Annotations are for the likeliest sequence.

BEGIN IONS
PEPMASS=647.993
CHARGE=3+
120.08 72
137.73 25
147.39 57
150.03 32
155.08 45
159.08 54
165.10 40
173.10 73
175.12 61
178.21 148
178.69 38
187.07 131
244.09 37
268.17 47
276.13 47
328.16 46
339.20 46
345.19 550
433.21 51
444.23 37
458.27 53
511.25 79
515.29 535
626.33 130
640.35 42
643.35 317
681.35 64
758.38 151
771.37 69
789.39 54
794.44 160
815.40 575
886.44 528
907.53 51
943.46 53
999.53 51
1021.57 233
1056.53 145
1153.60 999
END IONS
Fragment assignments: 175.12 -> y1, 345.19 -> y3, 173.10 -> y3^2+, 458.27 -> y4, 515.29 -> y5, 643.35 -> y6, 758.38 -> y7, 815.40 -> y8, 999.53 -> y10, 1153.60 -> y12, 187.07 -> b2, 789.39 -> b8, 886.44 -> b9, 943.46 -> b10, 1056.53 -> b11, 328.16 -> y3-NH3, 626.33 -> y6-NH3, 771.37 -> b8-H2O, 159.08 -> a2, 155.08 -> internal-PG, 244.09 -> internal-DQ, 268.17 -> internal-GLP, 339.20 -> internal-PGLA, 433.21 -> internal-LGFD, 120.08 -> F immonium
Putative peptide: GELGFDGLPGLAGDQGLP(ox)GR
Estimated probability: 0.75
Precursor neutral mass: 1940.957 Da

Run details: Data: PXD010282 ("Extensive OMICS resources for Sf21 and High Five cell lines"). Organisms in this study: Spodoptera frugiperda and Trichoplusia ni. Sample details: strain: High Five; material: cells; extract: tryptic peptides, high pH reversed-phase prefractionated; method: MaxQuant Andromeda peak list, HCD FTMS. The digest was prepared with trypsin. Where isotope peaks gave a fragment's charge, it was converted to its singly charged m/z.